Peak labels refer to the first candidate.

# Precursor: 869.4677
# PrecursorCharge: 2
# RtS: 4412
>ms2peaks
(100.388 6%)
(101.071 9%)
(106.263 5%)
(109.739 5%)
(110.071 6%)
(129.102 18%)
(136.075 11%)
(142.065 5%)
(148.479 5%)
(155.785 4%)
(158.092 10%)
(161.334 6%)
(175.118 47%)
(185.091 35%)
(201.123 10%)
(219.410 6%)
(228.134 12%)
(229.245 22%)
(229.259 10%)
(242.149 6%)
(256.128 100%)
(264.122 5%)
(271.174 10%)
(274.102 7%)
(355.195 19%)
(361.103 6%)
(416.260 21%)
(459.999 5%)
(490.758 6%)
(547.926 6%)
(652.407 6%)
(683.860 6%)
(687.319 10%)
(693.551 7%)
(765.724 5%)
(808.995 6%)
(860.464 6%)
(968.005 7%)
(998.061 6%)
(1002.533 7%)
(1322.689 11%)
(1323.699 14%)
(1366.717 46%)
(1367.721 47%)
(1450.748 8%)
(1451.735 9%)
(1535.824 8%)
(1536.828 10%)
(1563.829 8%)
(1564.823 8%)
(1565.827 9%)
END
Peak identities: 101.07 Imm-Q | 158.09 y(1)-NH3+ | 175.12 y(1)+ | 185.09 b(2)+ | 201.12 int TV | 228.13 a(3)+ | 242.15 int QL | 256.13 b(3)+ | 271.17 y(2)-NH3+ | 355.20 b(4)+ | 416.26 y(3)+ | 683.86 y(11)-NH3++ | 860.46 prec-H2O++ | 1002.53 y(8)+ | 1322.69 b(12)+ | 1323.70 b(12)+ isotope | 1366.72 y(11)-NH3+ | 1367.72 y(11)-NH3+ isotope | 1450.75 b(13)+ | 1535.82 a(14)+ | 1536.83 y(13)-NH3+ | 1563.83 b(14)+ | 1564.82 b(14)+ isotope | 1565.83 b(14)+ 2nd isotope
Best hit: [Acetyl]-AAAVPQRAWTVEQLR (highly likely)
Modified residues: acetylation on the N-terminus
Chemical formula: C77H124N24O22
Calculated mass: 1736.9322 Da
Precursor error: -6.5 ppm
Bond coverage: 7 of 14
Precursor neutral mass: 1736.921 Da
Order not fixed by the main ion series: A1-A2, P5-R7, A8-E12

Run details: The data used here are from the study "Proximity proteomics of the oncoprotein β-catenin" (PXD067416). The material is from Homo sapiens. Sample details: strain: HEK293T; material: cells, streptavidin pull-down of biotinylated proteins; treatment: biotin; dose: 500 µM biotin; time: 3 h biotin labelling; medium: DMEM with 10% fetal bovine serum. Cleaved with trypsin. Peptides were fragmented with HCD and the spectra were recorded on LTQ Orbitrap Velos.